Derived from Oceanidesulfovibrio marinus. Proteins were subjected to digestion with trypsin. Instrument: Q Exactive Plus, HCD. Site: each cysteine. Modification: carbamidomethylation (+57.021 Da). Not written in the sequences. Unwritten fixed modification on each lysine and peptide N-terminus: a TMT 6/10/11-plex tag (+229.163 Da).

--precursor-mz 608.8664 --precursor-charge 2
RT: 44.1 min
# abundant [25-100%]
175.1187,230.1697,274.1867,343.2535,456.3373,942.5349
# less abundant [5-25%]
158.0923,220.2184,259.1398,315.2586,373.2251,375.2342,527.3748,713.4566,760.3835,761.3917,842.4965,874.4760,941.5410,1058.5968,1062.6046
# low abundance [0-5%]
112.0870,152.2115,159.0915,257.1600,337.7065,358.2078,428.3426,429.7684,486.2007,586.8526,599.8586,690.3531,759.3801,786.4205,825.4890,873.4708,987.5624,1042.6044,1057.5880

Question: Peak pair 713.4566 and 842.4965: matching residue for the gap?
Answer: The spacing comes out at 129.0399. That corresponds to glutamate (E), residue mass 129.0426.

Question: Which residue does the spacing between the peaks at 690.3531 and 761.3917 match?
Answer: gap=71.0386; residue=alanine (A); residue mass=71.0371

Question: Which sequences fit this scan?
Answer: LIAWEVTR - 0.99

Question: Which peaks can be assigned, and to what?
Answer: 175.1187 [y1] | 375.2342 [y3] | 690.3531 [y5] | 761.3917 [y6] | 874.4760 [y7] | 343.2535 [b1] | 456.3373 [b2] | 527.3748 [b3] | 713.4566 [b4] | 842.4965 [b5] | 1042.6044 [b7] | 158.0923 [y1-NH3] | 259.1398 [y2-NH3] | 358.2078 [y3-NH3] | 315.2586 [a1] | 428.3426 [a2] | 599.8586 [p-H2O 2+] | 112.0870 [R-NH3 immonium] | 159.0915 [W immonium] | 230.1697 [intact tag]

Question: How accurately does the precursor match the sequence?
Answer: Compared with the calculated m/z (608.8662), the error amounts to +0.3 ppm.